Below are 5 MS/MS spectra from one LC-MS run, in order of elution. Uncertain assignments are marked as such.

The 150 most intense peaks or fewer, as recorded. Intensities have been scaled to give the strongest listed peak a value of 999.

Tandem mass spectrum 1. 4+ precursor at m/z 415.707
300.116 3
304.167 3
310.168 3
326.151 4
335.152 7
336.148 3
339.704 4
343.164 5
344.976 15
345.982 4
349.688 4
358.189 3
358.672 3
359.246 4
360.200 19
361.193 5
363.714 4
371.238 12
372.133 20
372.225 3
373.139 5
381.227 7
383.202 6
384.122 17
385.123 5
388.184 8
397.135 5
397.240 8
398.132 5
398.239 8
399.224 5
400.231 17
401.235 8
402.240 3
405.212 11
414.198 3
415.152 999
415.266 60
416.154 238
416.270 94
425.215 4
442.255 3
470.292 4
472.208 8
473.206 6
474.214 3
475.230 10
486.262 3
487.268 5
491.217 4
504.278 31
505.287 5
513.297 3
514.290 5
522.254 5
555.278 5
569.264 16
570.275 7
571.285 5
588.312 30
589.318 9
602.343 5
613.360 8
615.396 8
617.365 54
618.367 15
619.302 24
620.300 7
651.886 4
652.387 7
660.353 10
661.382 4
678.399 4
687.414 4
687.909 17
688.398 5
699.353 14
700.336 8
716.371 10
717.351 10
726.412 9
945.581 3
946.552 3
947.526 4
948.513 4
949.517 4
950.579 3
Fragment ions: none
Proposed peptide: unidentified

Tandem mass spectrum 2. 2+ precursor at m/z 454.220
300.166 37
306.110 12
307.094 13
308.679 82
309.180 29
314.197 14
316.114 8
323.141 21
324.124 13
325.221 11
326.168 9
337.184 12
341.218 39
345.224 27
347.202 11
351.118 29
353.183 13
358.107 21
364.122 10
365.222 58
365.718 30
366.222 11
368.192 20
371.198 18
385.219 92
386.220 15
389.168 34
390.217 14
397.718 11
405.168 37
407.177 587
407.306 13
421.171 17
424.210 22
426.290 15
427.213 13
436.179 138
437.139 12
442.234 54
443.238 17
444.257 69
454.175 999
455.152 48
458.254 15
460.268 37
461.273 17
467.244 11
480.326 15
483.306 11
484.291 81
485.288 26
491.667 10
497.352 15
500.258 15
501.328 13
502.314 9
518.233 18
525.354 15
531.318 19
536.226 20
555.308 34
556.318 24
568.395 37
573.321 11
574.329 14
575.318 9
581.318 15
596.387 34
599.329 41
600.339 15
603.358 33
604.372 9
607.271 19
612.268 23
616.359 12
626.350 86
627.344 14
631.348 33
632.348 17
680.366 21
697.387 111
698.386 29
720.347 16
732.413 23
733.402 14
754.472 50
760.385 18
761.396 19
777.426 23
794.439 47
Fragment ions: y3 (371.198); y4 (484.291); y5 (631.348); y5 iso1 (632.348); y6 (760.385)
Proposed peptide: M[Oxidation]EFLSEK[Label:13C(6)15N(2)], possible, 45%

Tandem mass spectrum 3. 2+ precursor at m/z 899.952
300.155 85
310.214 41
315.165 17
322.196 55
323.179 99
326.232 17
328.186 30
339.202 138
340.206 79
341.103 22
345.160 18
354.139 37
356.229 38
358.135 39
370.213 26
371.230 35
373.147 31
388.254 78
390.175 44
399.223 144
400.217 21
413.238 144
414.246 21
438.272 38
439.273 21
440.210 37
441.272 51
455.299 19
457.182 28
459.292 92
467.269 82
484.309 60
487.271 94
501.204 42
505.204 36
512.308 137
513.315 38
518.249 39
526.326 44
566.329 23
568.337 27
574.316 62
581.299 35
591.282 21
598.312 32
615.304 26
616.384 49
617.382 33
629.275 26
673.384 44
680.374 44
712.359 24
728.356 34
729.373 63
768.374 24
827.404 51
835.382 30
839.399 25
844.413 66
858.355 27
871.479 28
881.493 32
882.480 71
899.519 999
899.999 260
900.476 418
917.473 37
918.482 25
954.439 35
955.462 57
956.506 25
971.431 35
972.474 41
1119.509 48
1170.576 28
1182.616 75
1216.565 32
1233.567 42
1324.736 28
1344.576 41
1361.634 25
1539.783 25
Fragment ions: b3 (310.214); y3-H2O (322.196); y3-NH3 (323.179); int(PLQ) (339.202); int(QDN) (358.135); int(QNF) (390.175); b4 (438.272); b4 iso1 (439.273); y4 (487.271); int(NFQD) (505.204); b5 (566.329); y5-NH3 (598.312); b6 (680.374); y6-NH3 (712.359); y6 (729.373); y7 (844.413); y8-H2O (954.439); y8 (972.474); y9 (1119.509); y10-NH3 (1216.565); y10 (1233.567); y11 (1361.634)
Proposed peptide: VPLQQNFQDNQFQGK[Label:13C(6)15N(2)], confident, 99%
Monoisotopic mass: 1797.8889 Da
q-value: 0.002
Order taken from the database: V1-L3, N10-Q11, F12-K15

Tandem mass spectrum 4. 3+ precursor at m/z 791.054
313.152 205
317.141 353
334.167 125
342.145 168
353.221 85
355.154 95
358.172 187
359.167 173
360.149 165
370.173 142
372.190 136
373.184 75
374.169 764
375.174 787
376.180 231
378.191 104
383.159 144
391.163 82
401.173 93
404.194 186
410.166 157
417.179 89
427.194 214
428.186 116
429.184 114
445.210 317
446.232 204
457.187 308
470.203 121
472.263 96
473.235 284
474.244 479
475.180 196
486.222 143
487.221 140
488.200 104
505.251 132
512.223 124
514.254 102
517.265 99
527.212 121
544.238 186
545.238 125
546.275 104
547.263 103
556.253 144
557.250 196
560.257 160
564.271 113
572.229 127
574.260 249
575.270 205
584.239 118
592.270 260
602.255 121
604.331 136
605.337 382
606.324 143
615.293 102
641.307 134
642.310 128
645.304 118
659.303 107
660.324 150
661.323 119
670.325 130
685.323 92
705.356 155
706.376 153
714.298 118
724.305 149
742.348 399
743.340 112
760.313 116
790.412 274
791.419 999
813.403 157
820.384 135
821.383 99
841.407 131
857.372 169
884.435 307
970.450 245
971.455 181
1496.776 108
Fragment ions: y3 (353.221); y5 (641.307); y6 (742.348); y7 (813.403); b7 (841.407); y8 (884.435); b8 (970.450); b8 iso1 (971.455)
Proposed peptide: DLNTFLHEPFSSVAATC[Carbamidomethyl]QTPK[Label:13C(6)15N(2)], probable, 85%
Monoisotopic mass: 2370.1405 Da
Order taken from the database: D1-H7, P9-V13, C17-Q18, T19-K21

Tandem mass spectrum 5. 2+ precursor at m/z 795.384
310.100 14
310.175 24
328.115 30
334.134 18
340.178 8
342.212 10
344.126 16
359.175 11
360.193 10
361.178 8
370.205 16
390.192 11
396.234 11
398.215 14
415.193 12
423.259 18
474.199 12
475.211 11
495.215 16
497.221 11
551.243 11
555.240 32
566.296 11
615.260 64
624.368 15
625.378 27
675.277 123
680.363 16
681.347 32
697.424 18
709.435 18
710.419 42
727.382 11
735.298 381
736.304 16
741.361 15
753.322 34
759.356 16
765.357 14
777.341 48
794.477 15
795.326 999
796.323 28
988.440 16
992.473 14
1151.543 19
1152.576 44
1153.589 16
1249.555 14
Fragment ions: y6-H2O (741.361); y6 (759.356); y8 (988.440); y10 (1249.555)
Proposed peptide: NLLFNDNTEC[Carbamidomethyl]LAR[Label:13C(6)15N(4)], likely, 65%

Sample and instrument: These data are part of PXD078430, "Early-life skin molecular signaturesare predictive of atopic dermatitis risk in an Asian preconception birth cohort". The sample was taken from Homo sapiens. A prospective birth cohort of infants with or without later atopic dermatitis was sampled with skin tape strips at week 1 and months 3, 6 and 18 to find early skin signatures that predict disease onset by 18 months. Antimicrobial peptides and other skin proteins were quantified by targeted LC-MS with heavy isotope-labelled standards. Protease for the digest: trypsin. Instrument: Orbitrap Eclipse (fragmentation by HCD).